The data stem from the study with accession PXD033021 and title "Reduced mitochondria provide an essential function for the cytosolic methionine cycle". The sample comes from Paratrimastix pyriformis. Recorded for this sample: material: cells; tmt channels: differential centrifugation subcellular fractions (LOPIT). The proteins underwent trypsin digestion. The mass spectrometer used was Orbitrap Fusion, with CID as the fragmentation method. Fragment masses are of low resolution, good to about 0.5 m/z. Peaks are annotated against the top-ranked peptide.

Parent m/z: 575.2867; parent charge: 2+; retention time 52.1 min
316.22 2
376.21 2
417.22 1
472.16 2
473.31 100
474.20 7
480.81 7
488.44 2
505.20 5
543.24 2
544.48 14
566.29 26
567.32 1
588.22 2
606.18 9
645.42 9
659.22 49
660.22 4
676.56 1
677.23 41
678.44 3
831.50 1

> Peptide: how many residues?
It has 8 residues.

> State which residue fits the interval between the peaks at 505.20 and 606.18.
For a gap of 100.98, the match is threonine (T), with residue mass 101.05.

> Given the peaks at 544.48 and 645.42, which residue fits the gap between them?
Observed difference: 100.94. Matching residue: threonine (T). Residue mass: 101.05.

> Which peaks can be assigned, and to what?
  473.31 y2
  544.48 y3
  645.42 y4
  480.81 y7++
  505.20 b4
  606.18 b5
  677.23 b6
  588.22 b5-H2O
  659.22 b6-H2O
  566.29 parent-H2O++
  474.20 y2 13C

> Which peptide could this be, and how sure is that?
[+42.0106]-M[+15.9949]EGETAPK[+229.1629] [99%]

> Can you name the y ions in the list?
y2, y3, y4 and y7.

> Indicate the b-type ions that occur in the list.
b4, b5 and b6.

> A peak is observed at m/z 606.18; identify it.
The peak at m/z 606.18 belongs to b5, i.e. the first 5 residues (MEGET), charge 1+.